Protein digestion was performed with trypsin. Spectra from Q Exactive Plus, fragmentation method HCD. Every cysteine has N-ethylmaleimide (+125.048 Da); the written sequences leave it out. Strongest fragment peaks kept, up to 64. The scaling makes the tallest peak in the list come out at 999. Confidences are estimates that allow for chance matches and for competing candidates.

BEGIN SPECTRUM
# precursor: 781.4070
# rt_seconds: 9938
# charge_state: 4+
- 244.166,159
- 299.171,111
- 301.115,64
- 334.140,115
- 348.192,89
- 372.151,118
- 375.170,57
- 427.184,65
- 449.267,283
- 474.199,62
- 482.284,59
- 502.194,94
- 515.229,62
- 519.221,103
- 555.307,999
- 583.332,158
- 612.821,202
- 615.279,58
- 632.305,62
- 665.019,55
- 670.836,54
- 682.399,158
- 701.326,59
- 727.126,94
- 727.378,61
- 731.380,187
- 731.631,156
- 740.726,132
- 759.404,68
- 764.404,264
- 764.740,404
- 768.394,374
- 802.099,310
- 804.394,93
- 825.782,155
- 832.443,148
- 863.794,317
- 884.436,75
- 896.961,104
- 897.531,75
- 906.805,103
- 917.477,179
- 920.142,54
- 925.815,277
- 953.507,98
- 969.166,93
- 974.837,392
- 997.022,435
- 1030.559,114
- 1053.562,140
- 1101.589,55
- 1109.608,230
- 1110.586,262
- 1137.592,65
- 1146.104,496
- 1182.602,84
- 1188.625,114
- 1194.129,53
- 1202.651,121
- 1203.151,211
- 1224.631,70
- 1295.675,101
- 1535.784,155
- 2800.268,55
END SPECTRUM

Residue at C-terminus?
The residue is arginine (R).

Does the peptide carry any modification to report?
No, none.

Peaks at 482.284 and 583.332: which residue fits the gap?
The gap is 101.048, which matches threonine (T), residue mass 101.048.

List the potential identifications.
SIFGENALANLSIEKPVDDPDSKVTGHIR
Probability correct: 99%
Runners-up: none in contention

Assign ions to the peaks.
482.284: y4, 583.332: y5, 682.399: y6, 897.531: y8, 449.267: y8^2+, 1109.608: y10, 555.307: y10^2+, 1224.631: y11, 612.821: y11^2+, 1535.784: y14, 768.394: y14^2+, 832.443: y15^2+, 896.961: y16^2+, 953.507: y17^2+, 997.022: y18^2+, 665.019: y18^3+, 1053.562: y19^2+, 1110.586: y20^2+, 740.726: y20^3+, 1146.104: y21^2+, 764.404: y21^3+, 1202.651: y22^2+, 802.099: y22^3+, 825.782: y23^3+, 863.794: y24^3+, 906.805: y25^3+, 925.815: y26^3+, 974.837: y27^3+, 731.380: y27^4+, 348.192: b3, 1101.589: y20-18^2+, 1137.592: y21-17^2+, 1194.129: y22-17^2+, 701.326: b7-18, 299.171: internal-NAL, 301.115: internal-GEN, 334.140: internal-FGE, 372.151: internal-GENA, 427.184: internal-PVDD, 731.631: y27^4+ 13C, 764.740: y21^3+ 13C, 1203.151: y22^2+ 13C